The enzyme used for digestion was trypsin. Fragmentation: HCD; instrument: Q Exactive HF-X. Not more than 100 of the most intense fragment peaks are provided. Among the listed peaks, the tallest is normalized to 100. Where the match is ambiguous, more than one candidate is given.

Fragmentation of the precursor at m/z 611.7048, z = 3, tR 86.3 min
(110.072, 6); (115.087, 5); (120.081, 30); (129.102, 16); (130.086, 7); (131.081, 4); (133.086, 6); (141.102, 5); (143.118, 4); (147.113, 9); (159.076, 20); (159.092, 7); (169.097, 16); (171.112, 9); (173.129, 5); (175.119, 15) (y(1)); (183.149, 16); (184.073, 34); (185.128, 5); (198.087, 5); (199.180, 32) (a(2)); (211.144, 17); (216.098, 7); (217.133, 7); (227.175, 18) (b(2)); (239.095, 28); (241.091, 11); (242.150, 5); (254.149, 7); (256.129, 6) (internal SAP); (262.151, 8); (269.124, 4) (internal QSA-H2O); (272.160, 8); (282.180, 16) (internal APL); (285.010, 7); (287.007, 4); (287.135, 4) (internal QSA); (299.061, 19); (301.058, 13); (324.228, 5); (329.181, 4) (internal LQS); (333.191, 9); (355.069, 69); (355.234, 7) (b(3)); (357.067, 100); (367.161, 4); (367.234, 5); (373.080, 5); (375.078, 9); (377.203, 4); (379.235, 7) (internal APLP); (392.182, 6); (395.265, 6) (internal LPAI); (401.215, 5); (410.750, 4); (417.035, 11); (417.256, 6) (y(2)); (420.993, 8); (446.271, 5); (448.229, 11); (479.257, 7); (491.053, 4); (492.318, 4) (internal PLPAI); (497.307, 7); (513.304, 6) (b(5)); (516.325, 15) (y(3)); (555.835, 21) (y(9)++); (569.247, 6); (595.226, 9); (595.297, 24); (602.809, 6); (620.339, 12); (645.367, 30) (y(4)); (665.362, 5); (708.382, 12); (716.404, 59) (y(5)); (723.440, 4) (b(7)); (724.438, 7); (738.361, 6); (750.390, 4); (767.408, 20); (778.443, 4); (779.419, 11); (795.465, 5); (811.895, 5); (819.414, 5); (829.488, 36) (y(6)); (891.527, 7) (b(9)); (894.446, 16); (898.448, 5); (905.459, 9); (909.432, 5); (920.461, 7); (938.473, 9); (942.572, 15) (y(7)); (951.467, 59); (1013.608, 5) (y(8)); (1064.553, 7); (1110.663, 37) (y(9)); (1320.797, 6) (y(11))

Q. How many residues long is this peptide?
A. The peptide is 16 residues long.

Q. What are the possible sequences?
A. LLQSAPLPAILAEVK(+114.04)R (prob. 0.99)
Probably co-isolated: FFRPTTSTMFSSLWK, 3+, precursor 612.64. Ions: y(1) 147.113, y(2) 333.191, y(5) 620.339, b(6) 750.390, y(6) 767.408, y(7) 898.448, b(8) 938.473